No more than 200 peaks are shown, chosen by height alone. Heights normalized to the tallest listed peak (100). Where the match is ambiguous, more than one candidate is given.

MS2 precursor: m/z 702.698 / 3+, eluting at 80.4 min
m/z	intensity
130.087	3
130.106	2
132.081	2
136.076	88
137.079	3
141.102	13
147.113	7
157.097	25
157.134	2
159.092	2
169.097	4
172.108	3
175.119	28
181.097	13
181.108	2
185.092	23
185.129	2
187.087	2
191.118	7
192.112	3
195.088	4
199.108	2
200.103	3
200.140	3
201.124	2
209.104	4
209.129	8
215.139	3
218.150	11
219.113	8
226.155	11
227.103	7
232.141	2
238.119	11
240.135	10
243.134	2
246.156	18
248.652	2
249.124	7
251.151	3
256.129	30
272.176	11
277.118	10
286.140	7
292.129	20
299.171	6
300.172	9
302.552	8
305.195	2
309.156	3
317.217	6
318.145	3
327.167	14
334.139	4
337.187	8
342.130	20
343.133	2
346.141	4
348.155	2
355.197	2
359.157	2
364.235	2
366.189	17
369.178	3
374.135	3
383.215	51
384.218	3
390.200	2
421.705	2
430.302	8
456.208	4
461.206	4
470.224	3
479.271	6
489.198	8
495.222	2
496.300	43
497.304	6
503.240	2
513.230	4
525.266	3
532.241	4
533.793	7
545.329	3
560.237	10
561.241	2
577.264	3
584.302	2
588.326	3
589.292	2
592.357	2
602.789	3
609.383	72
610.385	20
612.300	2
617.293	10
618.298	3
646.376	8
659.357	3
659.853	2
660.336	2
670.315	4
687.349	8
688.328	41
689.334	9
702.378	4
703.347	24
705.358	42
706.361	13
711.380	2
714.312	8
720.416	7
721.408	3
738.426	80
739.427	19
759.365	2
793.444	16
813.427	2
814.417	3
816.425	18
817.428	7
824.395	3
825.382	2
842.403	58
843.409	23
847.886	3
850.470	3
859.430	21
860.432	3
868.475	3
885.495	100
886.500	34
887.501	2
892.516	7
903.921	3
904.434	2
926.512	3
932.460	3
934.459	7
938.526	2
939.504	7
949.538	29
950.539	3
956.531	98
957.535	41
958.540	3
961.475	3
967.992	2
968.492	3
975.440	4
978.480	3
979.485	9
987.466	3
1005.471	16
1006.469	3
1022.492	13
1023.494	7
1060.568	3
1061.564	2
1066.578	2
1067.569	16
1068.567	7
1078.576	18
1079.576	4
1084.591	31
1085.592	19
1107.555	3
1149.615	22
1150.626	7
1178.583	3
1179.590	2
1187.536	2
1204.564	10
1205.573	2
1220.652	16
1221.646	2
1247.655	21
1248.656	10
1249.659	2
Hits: unidentified

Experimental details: Sample species: Cajanus cajan. The sample: material: leaf. Proteins were proteolysed with trypsin. The mass spectrometer used for acquisition was Q Exactive HF.